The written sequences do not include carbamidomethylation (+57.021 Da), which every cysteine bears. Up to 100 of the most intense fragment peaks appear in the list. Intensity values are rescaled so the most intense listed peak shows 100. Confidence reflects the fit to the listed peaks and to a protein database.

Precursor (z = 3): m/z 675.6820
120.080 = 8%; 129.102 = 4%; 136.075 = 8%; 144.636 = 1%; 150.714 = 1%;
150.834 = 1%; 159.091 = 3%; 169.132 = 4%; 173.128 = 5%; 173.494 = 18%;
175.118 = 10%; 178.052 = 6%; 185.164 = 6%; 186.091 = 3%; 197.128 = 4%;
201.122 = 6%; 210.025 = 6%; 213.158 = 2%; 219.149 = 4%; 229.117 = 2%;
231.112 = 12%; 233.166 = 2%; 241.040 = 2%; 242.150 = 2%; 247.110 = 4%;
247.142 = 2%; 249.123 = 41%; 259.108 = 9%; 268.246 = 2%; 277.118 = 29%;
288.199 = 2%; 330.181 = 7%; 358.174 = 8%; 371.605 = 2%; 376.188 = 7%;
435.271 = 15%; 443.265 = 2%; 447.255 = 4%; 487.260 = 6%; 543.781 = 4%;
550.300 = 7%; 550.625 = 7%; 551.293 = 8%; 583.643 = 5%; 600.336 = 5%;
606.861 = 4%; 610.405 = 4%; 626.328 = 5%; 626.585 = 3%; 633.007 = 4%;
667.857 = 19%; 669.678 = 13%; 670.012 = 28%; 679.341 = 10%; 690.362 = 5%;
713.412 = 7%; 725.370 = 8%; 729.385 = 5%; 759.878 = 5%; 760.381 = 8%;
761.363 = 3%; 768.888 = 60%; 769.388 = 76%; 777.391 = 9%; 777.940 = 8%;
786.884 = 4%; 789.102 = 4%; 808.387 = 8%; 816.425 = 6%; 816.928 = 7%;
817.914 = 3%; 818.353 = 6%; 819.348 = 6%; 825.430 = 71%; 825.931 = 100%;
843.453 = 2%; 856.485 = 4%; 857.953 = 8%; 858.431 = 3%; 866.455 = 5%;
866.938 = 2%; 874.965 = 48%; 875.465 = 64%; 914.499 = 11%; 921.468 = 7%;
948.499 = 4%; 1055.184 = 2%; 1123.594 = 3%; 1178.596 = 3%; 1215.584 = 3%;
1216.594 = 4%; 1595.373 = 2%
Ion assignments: 120.080 -> imm(F); 173.128 -> int(IS-CO); 175.118 -> y1; 185.164 -> int(VI-CO); 201.122 -> int(IS); 213.158 -> int(VI); 219.149 -> int(FV-CO); 247.142 -> int(FV); 249.123 -> a2; 259.108 -> b2-H2O; 277.118 -> b2; 288.199 -> y2; 358.174 -> b3-H2O; 376.188 -> b3; 435.271 -> y3; 487.260 -> int(SDRK); 543.781 -> b9-H2O^2; 550.300 -> y4; 550.625 -> y13^3; 583.643 -> y14^3; 667.857 -> y10^2; 669.678 -> p-H2O^3; 670.012 -> p-NH3^3; 679.341 -> y5; 725.370 -> y11^2; 759.878 -> y12-H2O^2; 760.381 -> y12-NH3^2; 768.888 -> y12^2; 769.388 -> y12^2 13C; 786.884 -> b13-H2O^2; 808.387 -> y6; 816.425 -> y13-H2O^2; 816.928 -> y13-H2O^2 13C; 825.430 -> y13^2; 825.931 -> y13^2 13C; 866.455 -> y14-NH3^2; 874.965 -> y14^2; 875.465 -> y14^2 13C; 921.468 -> y7; 948.499 -> y15^2; 1178.596 -> y9
Top candidate: EFVISDRKELEEDFIR
Confidence: high, 99%
Chemical formula: C90H141N23O30; Calculated mass: 2024.0215 Da; Error: +1.3 ppm; Matched intensity: 76%; Bond coverage: 14 of 15; Source protein: Coactosin-like protein (Cotl1, Q9CQI6); Protein positions: 111-126; Order not shown by the fragments: K8-E9

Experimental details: The material is from Mus musculus. For digestion, trypsin was used. Note that the data were acquired on Orbitrap Fusion Lumos with HCD fragmentation.